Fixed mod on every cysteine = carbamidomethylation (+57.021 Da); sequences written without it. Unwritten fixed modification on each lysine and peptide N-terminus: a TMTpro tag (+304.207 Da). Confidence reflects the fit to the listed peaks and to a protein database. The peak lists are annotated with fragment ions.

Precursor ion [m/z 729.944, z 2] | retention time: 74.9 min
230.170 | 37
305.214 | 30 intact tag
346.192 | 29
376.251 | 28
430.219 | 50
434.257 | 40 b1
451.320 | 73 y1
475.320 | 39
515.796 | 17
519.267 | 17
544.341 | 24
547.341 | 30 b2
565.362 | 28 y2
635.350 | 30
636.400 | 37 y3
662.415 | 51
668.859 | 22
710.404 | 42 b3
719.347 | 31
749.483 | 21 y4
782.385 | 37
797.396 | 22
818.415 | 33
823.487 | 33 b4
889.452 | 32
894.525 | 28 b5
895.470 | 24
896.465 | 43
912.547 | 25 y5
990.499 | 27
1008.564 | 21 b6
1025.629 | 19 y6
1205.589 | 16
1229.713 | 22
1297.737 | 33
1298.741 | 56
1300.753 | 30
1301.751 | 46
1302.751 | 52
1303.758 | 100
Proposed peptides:
1. ELYLANK (99%)
Formula: C55[13C]14H113N11[15N]4O18 | Cleavages seen: 6 of 6 | Protein: Protein timeless homolog (TIMELESS, Q9UNS1) | Residues: 832-838 | Organism: Homo sapiens | Precursor neutral mass: 1457.873 Da

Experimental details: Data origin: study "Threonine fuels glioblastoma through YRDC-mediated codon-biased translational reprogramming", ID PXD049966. Origin (species): Homo sapiens. Recorded for this sample: strain: GSC456; material: glioblastoma stem cells; health: glioblastoma; fraction: 04. The digestion used trypsin. Fragmentation by HCD; spectra measured on Orbitrap Fusion Lumos.